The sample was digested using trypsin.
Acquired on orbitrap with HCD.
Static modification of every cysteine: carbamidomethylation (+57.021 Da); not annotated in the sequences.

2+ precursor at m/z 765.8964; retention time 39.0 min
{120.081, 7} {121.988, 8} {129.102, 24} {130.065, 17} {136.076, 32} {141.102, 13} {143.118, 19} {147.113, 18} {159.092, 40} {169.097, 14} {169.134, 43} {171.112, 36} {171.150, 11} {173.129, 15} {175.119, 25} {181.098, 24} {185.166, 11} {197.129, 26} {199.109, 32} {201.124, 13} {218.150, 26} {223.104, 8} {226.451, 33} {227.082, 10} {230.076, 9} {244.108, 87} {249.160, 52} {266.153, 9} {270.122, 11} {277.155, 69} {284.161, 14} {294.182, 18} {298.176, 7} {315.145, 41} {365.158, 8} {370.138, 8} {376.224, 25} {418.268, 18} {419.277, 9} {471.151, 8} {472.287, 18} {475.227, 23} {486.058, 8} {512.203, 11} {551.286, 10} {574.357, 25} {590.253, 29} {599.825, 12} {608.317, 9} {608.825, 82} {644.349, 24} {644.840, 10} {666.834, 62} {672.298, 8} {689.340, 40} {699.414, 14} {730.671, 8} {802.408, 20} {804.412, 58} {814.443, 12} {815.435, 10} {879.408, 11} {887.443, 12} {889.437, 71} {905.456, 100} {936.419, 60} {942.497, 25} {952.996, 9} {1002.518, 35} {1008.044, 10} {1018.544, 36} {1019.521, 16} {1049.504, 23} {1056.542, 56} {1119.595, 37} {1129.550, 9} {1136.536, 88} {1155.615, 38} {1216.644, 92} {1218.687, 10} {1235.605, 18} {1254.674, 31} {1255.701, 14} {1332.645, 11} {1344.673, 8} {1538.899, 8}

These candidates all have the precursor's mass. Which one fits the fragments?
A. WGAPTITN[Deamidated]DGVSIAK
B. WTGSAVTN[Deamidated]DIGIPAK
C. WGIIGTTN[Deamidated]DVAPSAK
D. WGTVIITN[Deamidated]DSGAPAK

WGAPTITN[Deamidated]DGVSIAK, choice A. Per candidate, the matched b and y ions number 13 for A, 2 for B, 6 for C and 4 for D.

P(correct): 95%
Ion assignments: 905.456 = y9; 1216.644 = y12; 244.108 = b2; 608.825 = y12++; 804.412 = y8; 315.145 = b3; 159.092 = imm. W; 1119.595 = y11; 1018.544 = y10; 218.150 = y2; 574.357 = y6; 129.102 = y1-H2O; 644.349 = y13++; 147.113 = y1; 418.268 = y4; 201.124 = y2-NH3; 599.825 = y12-H2O++; 887.443 = y9-H2O; 608.317 = b6-H2O